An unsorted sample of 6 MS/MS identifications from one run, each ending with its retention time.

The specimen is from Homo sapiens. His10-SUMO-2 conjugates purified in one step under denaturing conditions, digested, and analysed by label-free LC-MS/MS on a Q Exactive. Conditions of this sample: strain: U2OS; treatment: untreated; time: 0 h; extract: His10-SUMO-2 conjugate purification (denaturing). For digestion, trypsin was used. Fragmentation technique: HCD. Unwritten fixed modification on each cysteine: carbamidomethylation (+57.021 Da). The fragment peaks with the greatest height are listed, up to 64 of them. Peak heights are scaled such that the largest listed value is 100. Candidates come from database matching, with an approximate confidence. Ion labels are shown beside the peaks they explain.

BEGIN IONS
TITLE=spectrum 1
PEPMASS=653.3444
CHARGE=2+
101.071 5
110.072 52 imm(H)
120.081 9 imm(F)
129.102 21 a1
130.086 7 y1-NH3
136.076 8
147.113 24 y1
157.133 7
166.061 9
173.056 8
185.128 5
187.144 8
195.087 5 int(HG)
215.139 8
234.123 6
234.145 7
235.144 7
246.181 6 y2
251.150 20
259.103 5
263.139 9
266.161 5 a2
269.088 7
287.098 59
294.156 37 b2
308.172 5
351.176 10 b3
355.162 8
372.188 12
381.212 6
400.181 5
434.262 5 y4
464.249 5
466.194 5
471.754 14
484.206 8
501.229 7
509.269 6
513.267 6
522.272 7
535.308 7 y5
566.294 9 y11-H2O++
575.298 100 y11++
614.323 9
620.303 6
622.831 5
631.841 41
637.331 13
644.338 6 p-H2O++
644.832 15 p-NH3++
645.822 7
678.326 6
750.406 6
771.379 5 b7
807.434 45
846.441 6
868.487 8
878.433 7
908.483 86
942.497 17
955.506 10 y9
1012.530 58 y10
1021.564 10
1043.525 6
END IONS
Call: (+43.01)-IHGSSFVTSTVK
Chance of being right: 0.99
Eluted at 52.9 min

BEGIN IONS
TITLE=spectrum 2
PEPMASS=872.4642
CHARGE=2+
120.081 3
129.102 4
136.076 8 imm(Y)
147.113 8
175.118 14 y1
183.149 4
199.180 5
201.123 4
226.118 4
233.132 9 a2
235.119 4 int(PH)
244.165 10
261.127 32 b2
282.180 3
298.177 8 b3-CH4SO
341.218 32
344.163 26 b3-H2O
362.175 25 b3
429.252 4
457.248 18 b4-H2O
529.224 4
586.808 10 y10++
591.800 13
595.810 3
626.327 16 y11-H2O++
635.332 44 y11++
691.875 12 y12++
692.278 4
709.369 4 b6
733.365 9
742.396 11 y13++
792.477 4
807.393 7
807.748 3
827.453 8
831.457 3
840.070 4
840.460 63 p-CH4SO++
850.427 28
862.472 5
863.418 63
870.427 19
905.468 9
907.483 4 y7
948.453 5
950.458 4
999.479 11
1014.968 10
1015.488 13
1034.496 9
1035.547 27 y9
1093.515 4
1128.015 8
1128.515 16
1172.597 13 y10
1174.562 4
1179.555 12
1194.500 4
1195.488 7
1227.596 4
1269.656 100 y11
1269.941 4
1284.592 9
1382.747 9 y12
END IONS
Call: M(+15.99)LTLPHGADEVYILR
Chance of being right: 0.90
Eluted at 80.7 min

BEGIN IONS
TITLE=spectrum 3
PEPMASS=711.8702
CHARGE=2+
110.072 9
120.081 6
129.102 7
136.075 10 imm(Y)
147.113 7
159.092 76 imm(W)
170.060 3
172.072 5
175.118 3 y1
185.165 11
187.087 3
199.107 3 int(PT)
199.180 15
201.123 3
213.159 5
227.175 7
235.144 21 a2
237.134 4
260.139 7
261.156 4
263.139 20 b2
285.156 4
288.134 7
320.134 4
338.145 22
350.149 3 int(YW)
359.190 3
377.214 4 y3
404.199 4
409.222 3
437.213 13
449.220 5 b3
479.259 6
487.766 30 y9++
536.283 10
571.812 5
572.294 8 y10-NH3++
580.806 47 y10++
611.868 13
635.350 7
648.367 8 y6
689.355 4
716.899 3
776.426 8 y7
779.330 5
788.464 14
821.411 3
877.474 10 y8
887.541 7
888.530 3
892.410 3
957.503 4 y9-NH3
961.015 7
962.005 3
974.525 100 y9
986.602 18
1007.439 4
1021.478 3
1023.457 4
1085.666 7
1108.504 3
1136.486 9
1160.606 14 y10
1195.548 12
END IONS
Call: VYWPTQSALTTR
Chance of being right: 0.99
Eluted at 68.9 min

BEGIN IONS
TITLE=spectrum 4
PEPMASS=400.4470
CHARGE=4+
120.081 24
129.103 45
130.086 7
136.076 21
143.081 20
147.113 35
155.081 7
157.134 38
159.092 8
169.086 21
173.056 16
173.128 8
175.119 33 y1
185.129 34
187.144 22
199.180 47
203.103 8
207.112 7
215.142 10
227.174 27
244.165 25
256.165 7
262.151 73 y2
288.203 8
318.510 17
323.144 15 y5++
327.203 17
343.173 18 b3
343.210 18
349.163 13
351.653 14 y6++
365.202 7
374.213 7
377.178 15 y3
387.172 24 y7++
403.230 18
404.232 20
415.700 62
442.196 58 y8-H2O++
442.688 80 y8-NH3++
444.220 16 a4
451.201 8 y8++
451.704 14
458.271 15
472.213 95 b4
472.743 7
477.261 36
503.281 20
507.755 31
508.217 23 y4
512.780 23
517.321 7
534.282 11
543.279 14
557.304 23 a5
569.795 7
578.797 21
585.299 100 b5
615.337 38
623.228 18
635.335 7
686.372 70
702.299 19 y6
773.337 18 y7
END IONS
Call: RDAELIQAGHMDSR
Chance of being right: 0.99
Eluted at 27.9 min

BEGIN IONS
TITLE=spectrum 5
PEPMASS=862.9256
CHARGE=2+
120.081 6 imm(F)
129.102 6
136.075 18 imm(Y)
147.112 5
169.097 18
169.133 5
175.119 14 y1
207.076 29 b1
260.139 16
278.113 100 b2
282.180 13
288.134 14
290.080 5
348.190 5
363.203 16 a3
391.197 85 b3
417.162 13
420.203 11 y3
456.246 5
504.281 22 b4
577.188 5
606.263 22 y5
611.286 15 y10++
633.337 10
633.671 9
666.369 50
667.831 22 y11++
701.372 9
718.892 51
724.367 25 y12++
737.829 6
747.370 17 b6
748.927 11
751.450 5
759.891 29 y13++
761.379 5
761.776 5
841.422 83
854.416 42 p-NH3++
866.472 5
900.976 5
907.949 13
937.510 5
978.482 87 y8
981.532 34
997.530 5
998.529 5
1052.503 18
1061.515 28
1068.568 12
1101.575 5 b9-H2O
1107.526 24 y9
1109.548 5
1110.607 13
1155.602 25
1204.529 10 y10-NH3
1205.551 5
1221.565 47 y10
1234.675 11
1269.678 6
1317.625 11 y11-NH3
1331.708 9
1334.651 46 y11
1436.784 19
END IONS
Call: (+43.01)-YAILNEPFKGEMNR
Chance of being right: 0.99
Eluted at 86.9 min

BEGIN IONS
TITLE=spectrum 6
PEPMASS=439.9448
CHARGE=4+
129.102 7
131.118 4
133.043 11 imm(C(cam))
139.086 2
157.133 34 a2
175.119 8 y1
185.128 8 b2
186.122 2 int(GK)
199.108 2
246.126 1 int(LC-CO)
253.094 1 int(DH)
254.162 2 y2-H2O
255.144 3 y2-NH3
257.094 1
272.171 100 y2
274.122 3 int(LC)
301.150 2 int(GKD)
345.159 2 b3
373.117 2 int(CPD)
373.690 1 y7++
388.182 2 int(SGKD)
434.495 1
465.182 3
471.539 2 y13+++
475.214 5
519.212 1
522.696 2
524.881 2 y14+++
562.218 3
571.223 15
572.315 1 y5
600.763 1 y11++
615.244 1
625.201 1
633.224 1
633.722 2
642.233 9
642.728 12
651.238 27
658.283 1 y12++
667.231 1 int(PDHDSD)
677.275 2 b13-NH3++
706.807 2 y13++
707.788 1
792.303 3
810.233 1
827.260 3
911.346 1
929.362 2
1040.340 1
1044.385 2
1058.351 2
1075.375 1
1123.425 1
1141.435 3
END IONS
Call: ALCPDHDSDSSGKDPR
Chance of being right: 0.99
Eluted at 9.9 min